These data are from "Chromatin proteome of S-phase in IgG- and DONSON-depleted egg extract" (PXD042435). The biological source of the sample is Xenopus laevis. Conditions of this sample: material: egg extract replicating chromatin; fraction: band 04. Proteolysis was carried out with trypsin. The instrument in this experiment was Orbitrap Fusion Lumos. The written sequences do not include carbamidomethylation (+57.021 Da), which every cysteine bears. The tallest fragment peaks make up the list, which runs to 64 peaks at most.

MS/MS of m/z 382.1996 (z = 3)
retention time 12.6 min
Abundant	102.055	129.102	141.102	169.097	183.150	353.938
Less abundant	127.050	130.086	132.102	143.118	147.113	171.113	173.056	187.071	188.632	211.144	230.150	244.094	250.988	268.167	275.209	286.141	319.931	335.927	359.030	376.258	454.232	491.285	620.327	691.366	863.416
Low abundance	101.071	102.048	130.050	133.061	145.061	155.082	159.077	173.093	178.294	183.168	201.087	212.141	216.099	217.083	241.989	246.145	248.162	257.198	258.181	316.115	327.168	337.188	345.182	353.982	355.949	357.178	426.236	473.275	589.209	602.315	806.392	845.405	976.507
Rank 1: APLGDAEDTKK
Confidence in the match: 99%
Elemental formula: C48H81N13O19; Theoretical neutral mass: 1143.5772 Da; Error: -0.2 ppm; Intensity explained: 55%; Bonds covered: 9 of 10; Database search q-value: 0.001; Measured neutral mass: 1143.577 Da; Order taken from the database: A1-P2
Assigned peaks:
- Imm-E, 102.06
- y1-H2O, 129.10
- y1-NH3, 130.09
- a2, 141.10
- y1, 147.11
- b2, 169.10
- y3++, 188.63
- internal GDA, 244.09
- y4++, 246.15
- y2-H2O, 257.20
- y2-NH3, 258.18
- internal PLG, 268.17
- y2, 275.21
- internal LGD, 286.14
- internal DAE, 316.12
- internal LGDA, 357.18
- y3, 376.26
- a5, 426.24
- b5, 454.23
- y4-H2O, 473.28
- y4, 491.29
- y5-H2O, 602.32
- y5, 620.33
- y6, 691.37
- y7, 806.39
- y8-H2O, 845.41
- y8, 863.42
- y9, 976.51